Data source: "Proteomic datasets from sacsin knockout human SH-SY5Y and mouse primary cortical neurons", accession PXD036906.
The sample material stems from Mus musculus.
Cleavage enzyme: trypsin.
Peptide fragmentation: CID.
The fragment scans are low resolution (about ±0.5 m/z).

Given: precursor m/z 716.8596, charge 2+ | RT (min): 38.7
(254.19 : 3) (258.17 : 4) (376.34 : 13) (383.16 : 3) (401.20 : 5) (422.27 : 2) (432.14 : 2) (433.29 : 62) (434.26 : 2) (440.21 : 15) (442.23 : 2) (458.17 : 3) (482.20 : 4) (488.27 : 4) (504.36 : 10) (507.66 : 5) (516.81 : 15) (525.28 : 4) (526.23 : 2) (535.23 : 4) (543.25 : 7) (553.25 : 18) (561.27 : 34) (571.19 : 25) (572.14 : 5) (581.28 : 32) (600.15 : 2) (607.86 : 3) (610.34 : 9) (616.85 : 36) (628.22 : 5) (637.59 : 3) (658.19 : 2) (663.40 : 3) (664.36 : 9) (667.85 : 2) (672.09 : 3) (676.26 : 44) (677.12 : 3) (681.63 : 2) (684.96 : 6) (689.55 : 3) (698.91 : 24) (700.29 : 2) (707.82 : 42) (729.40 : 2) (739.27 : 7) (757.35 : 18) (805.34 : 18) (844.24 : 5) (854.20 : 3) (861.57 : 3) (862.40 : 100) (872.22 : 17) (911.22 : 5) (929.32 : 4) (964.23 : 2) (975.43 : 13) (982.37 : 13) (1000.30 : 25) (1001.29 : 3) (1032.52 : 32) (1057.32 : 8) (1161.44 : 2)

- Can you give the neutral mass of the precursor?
  1431.705 Da, from (m/z − 1.00728) × 2.

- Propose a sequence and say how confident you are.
  EAAEGLGEDGAGK(tmt) (99%)

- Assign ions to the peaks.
  376.34 y1; 383.16 b4-H2O; 401.20 b4; 433.29 y2; 434.26 y2 13C; 440.21 b5-H2O; 458.17 b5; 488.27 y8++; 504.36 y3; 516.81 y9++; 553.25 b6-H2O; 561.27 y4; 571.19 b6; 572.14 b6 13C; 581.28 y10++; 610.34 b7-H2O; 616.85 y11++; 628.22 b7; 676.26 y5; 677.12 y5 13C; 707.82 prec-H2O++; 739.27 b8-H2O; 757.35 b8; 805.34 y6; 854.20 b9-H2O; 862.40 y7; 872.22 b9; 911.22 b10-H2O; 929.32 b10; 975.43 y8; 982.37 b11-H2O; 1000.30 b11; 1001.29 b11 13C; 1032.52 y9; 1057.32 b12; 1161.44 y10

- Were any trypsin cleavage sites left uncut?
  Missed sites: 0.

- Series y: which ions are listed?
  y1, y2, y3, y4, y5, y6, y7, y8, y9, y10 and y11.

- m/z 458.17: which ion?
  Identity of m/z 458.17: b5 - the first 5 residues (EAAEG), charge 1+.

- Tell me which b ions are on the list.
  b4, b5, b6, b7, b8, b9, b10, b11 and b12.